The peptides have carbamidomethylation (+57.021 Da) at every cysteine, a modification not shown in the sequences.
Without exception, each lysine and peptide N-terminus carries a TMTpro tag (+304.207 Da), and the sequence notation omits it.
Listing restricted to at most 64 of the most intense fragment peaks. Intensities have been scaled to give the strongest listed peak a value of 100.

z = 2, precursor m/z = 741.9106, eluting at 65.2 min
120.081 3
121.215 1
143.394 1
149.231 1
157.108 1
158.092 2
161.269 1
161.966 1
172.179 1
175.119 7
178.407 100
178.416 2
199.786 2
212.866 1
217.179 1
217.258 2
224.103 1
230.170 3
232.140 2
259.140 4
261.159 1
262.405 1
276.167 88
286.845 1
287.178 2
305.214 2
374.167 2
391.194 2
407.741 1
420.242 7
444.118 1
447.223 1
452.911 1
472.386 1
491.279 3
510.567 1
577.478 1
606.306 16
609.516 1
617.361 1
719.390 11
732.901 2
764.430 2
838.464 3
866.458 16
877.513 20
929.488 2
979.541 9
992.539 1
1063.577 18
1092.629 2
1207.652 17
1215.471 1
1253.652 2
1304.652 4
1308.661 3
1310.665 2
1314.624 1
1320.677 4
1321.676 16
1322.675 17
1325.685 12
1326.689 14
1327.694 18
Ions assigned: 175.119 [y1 +R] | 276.167 [y2 +T] | 391.194 [y3 +D] | 617.361 [y5 +LL] | 764.430 [y6 +F] | 877.513 [y7 +L] | 992.539 [y8 +D] | 1063.577 [y9 +A] | 420.242 [b1 +D] | 491.279 [b2 +A] | 606.306 [b3 +D] | 719.390 [b4 +L] | 866.458 [b5 +F] | 979.541 [b6 +L] | 1092.629 [b7 +L] | 1207.652 [b8 +D] | 157.108 [y1-H2O] | 158.092 [y1-NH3] | 259.140 [y2-NH3] | 374.167 [y3-NH3] | 838.464 [a5] | 732.901 [precursor-H2O^2+] | 261.159 [LF internal] | 447.223 [ADLF internal] | 120.081 [immonium F] | 305.214 [tag ion]
Assignment: DADLFLLDTR, probability 99%
Mods: only the fixed ones
Calculated mass: 1481.8050 Da
Error: +1.1 ppm
Backbone bonds with an ion: 9 of 9
Protein's organism: Homo sapiens
Neutral mass: 1481.807 Da

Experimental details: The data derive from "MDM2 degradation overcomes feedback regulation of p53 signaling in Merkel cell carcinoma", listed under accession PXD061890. Source species: Homo sapiens. Enzyme: trypsin. Measured on Orbitrap Fusion Lumos (HCD).